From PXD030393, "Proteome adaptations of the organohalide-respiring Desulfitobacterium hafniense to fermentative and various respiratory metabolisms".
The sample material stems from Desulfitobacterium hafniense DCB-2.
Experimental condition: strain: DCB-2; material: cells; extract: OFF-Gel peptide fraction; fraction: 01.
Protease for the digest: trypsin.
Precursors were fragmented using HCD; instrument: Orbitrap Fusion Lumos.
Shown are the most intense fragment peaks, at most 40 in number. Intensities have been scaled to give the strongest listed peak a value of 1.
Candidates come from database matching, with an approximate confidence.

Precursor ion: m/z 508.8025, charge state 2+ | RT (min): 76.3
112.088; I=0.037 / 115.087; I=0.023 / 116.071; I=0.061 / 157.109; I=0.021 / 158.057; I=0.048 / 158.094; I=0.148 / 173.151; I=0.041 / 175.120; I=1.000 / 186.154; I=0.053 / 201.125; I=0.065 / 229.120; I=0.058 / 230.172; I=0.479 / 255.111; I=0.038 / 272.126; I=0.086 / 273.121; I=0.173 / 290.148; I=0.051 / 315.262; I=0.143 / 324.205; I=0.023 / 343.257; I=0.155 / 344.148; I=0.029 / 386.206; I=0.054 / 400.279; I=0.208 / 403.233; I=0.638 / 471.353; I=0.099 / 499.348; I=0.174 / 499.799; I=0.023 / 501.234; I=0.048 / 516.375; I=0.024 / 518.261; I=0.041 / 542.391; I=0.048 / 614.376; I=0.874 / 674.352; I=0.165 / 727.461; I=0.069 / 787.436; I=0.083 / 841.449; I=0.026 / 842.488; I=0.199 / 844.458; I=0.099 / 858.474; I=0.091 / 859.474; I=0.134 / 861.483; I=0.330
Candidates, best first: {"[TMT6plex]-LGVDLDR": "confident"}
Formula: C41[13C]4H78N11[15N]O14
Calculated mass: 1015.5865 Da
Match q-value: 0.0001
Measured neutral mass: 1015.590 Da
Stretches of unproven order: none
Identified fragments:
mz,ion
175.120,y1
614.376,b4
403.233,y3
230.172,tag ion
400.279,b2
842.488,b6
499.348,b3
273.121,y2-NH3
674.352,y6
343.257,b1
158.094,y1-NH3
315.262,a1
471.353,a3
272.126,int. GVD
727.461,b5
201.125,int. DL-CO
229.120,int. DL
386.206,y3-NH3
290.148,y2
501.234,y4-NH3
518.261,y4
112.088,immonium R-NH3
344.148,int. DLD
499.799,precursor-H2O^2
157.109,y1-H2O